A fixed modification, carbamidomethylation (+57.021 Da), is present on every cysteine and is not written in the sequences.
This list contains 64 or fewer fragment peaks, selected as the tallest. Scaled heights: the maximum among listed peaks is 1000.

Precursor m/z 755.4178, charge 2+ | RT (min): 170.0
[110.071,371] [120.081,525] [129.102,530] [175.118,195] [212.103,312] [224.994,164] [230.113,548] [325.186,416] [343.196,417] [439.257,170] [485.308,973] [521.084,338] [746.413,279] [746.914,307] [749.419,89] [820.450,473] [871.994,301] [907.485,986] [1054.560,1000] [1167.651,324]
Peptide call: QTLLFSATYPAGIK
Confidence in the match: 0.99
Calculated mass: 1508.8239 Da | Explained intensity: 84% | Taxon: Pseudomonas putida | Measured neutral mass: 1508.821 Da
Interpreted peaks: imm F 120.08, y1-H2O 129.10, b2-H2O 212.10, b2 230.11, b3-H2O 325.19, b3 343.20, b4-NH3 439.26, y5 485.31, parent-H2O 2+ 746.41, parent-NH3 2+ 746.91, y7 749.42, y8 820.45, y9 907.49, y10 1054.56, y11 1167.65

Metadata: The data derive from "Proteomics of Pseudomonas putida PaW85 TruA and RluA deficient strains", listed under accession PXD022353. The material is from Pseudomonas putida KT2440. The sample: strain: PaW85 (KT2440 isogenic); material: whole cells; genotype: wild type; medium: M9 glucose + casamino acids; time: mid-log phase. The sample was digested using trypsin. Instrument for these spectra: LTQ Orbitrap XL.